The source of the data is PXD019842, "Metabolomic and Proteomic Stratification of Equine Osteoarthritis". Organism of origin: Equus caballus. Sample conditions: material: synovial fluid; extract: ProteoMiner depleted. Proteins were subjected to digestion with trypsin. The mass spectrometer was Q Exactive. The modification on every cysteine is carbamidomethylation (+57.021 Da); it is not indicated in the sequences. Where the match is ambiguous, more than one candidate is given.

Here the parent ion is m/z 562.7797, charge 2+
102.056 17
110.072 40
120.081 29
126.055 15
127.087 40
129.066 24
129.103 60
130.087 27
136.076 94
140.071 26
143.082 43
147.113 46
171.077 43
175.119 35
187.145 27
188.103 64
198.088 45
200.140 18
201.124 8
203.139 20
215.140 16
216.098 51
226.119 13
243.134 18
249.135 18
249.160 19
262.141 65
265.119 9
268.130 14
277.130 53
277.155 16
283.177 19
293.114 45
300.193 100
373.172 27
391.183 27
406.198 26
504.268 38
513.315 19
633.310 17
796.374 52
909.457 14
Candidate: NTIYEIEDK [99%]
Modifications: none
Elemental formula: C49H77N11O19
Backbone bonds with an ion: 7 of 8
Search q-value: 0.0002
Protein match: Myeloid cell nuclear differentiation antigen (MNDA, A0A9L0S3Z2)
Location: 338-346
Species: Equus caballus
Residues whose order the peaks leave open: N1-T2
Ion assignments: 102.056 -> imm. E; 129.103 -> y(1)-H2O; 130.087 -> y(1)-NH3; 136.076 -> imm. Y; 147.113 -> y(1); 187.145 -> internal TI-CO; 188.103 -> a(2); 198.088 -> b(2)-H2O; 215.140 -> internal TI; 216.098 -> b(2); 243.134 -> internal EI; 249.160 -> internal IY-CO; 262.141 -> y(2); 265.119 -> internal YE-CO; 277.155 -> internal IY; 293.114 -> internal YE; 373.172 -> y(3)-H2O; 391.183 -> y(3); 406.198 -> internal IYE; 504.268 -> y(4); 633.310 -> y(5); 796.374 -> y(6); 909.457 -> y(7)